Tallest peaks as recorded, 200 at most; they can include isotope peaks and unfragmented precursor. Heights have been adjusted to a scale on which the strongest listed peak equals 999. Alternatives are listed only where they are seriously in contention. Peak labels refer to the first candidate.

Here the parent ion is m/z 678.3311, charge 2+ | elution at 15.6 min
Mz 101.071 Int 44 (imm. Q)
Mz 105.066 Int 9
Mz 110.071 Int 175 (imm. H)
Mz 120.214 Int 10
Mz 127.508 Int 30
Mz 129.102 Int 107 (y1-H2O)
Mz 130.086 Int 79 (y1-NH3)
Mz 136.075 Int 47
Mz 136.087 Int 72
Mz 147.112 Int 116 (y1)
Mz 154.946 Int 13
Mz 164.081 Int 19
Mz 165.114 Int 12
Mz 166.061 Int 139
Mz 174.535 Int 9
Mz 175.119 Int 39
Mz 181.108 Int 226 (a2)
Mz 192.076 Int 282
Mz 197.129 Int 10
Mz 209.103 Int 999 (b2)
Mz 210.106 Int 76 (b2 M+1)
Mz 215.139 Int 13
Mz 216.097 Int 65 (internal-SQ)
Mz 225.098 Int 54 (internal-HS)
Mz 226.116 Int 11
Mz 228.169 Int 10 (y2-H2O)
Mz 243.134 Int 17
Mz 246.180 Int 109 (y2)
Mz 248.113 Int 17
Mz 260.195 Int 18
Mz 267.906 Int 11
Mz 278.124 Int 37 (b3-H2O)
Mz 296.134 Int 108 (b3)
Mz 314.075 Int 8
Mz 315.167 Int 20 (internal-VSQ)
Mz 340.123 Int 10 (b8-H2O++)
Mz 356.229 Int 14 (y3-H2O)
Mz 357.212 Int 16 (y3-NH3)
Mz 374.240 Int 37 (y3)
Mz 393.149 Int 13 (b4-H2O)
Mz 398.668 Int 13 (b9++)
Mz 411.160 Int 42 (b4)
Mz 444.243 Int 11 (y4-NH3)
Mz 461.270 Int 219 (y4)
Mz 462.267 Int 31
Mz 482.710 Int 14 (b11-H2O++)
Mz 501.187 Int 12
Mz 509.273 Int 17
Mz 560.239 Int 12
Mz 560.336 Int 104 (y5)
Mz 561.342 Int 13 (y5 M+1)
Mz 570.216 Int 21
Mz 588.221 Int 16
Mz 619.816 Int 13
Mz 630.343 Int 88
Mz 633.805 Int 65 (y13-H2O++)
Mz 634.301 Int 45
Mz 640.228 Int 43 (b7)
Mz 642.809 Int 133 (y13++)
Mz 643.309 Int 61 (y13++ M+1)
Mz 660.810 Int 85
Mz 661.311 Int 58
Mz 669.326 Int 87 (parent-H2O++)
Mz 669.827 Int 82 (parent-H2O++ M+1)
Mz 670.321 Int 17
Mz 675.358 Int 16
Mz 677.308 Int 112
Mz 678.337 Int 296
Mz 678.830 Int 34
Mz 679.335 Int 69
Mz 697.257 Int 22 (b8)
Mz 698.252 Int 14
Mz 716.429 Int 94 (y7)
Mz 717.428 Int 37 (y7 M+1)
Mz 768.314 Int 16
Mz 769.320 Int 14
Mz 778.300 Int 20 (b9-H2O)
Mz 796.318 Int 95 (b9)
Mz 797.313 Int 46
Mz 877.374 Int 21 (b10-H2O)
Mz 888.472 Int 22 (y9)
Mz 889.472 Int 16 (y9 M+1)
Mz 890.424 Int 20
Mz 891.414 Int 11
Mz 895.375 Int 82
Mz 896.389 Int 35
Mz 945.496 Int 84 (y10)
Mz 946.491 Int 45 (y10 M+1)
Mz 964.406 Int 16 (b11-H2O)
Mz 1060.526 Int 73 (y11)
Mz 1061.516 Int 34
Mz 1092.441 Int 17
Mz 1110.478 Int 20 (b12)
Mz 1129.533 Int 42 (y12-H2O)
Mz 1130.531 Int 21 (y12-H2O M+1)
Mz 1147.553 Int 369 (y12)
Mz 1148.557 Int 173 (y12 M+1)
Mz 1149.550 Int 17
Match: AHSDGGDGVVSQVK (0.99)
Formula: C55H90N18O22 | Share of listed intensity explained: 68% | Bond coverage: 12 of 13 | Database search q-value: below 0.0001 | Protein match: Contactin-1 (CNTN1, Q12860) | Position in protein: 978-991 | Taxon: Homo sapiens | Order not fixed by the main ion series: G6-D7

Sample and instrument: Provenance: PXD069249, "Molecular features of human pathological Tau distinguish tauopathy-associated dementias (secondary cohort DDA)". The sample was taken from Homo sapiens. Pathological Tau was isolated from post-mortem brain tissue of people with different tauopathies to find disease-specific molecular features. This subset compares progressive supranuclear palsy, corticobasal degeneration and Pick's disease in one brain region (Brodmann area 39). Digestion protease: trypsin. Tandem mass spectra were obtained on Q Exactive HF by means of HCD fragmentation.